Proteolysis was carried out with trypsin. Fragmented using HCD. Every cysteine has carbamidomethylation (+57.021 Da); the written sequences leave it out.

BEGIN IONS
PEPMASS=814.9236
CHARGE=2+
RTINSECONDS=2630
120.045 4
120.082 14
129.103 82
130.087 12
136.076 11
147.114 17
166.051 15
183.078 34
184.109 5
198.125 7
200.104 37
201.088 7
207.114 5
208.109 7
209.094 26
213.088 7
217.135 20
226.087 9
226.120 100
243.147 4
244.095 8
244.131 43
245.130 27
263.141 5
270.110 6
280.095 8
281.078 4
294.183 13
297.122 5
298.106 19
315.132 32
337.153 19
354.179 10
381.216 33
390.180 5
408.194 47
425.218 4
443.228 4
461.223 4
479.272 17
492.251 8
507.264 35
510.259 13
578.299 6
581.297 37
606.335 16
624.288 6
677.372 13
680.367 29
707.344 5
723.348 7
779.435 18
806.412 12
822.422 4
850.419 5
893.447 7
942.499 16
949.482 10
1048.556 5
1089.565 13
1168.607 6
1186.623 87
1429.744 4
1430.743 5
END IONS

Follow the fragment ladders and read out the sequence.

Precursor at m/z 814.9236 and 2+, hence neutral mass 1627.833 Da.

The y series is read from the C-terminus and starts from water plus a proton (19.018):
y1 147.114: +128.096 = K
y2 294.183: +147.069 = F
y3 381.216: +87.033 = S
y4 510.259: +129.043 = E
y5 581.297: +71.038 = A
y6 680.367: +99.070 = V
y7 779.435: +99.068 = V
y8 942.499: +163.064 = Y
y9 1089.565: +147.066 = F
y10 1186.623: +97.058 = P
y12 1429.744: +243.121 = a gap that may be D + K, or R + S (this step gives no order)
Last y -> MH+ (whole peptide): 199.10 = a gap that may be A + Q (this step gives no order)

b ions in order from the N-terminus, measured from a proton (1.007):
b2 200.104: +199.097 = a gap that may be A + Q (this step gives no order)
b3 315.132: +115.028 = a mass that would fit D
b4 443.228: +128.096 = K
b? 850.419: +407.191 = an unassigned stretch
b? 949.482: +99.063 = V
b? 1048.556: +99.074 = V

Partial sequence: [199.097 Da][115.028 Da]KPFYVVAESFK.

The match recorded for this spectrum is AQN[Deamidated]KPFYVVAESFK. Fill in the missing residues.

Gap 199.097 -> AQ (199.096)
Gap 115.028 -> N[Deamidated] (115.027)
Calculated mass 1627.825 Da; observed 1627.833 Da.

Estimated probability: 99%
What each peak is: 120.082 is F immonium, 129.103 is y1-H2O, 130.087 is y1-NH3, 136.076 is Y immonium, 147.114 is y1, 183.078 is b2-NH3, 200.104 is b2, 201.088 is AE internal, 217.135 is PF-CO internal, 244.095 is QN[Deamidated] internal, 244.131 is N[Deamidated]K internal, 245.130 is PF internal, 263.141 is YV internal, 294.183 is y2, 297.122 is b3-H2O, 298.106 is b3-NH3, 315.132 is b3, 381.216 is y3, 408.194 is PFY internal, 425.218 is b4-H2O, 443.228 is b4, 492.251 is y4-H2O, 507.264 is PFYV internal, 510.259 is y4, 581.297 is y5, 606.335 is PFYVV internal, 677.372 is PFYVVA internal, 680.367 is y6, 779.435 is y7, 806.412 is prec-NH3++, 822.422 is a7, 850.419 is b7, 942.499 is y8, 949.482 is b8, 1048.556 is b9, 1089.565 is y9, 1168.607 is y10-H2O, 1186.623 is y10, 1429.744 is y12, 1430.743 is y12 M+1